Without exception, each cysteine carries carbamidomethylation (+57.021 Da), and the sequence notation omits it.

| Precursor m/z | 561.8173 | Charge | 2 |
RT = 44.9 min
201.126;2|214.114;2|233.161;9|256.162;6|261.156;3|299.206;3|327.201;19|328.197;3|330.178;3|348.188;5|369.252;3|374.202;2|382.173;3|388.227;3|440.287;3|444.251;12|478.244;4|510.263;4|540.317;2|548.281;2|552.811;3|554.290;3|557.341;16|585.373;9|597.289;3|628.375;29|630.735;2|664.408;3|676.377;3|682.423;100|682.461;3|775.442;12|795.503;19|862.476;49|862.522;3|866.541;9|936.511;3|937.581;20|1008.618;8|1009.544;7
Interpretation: LFSFAITRPA - very high
Molecular formula: C54H83N13O13 | Theoretical neutral mass: 1121.6233 Da | Precursor mass error: -2.9 ppm | Matched intensity: 40% | Bonds covered: 6 of 9 | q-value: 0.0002 | Neutral mass: 1121.620 Da | Cleavage: one end was not made by the enzyme | Stretches of unproven order: T7-A10
Fragment assignments:
a2: 233.16
b2: 261.16
b3-H2O: 330.18
b3: 348.19
internal-FSF: 382.17
y7 2+: 388.23
y4: 444.25
y5-NH3: 540.32
b5-H2O: 548.28
precursor-H2O 2+: 552.81
y5: 557.34
y6: 628.38
y7: 775.44
y8: 862.48
y9: 1009.54

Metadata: The specimen is from Caulobacter vibrioides NA1000. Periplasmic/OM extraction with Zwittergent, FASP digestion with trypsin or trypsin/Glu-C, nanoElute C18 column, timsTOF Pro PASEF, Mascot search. Conditions of this sample: strain: NA1000; medium: PYE. Cleavage enzyme: trypsin. MS instrument: timsTOF Pro.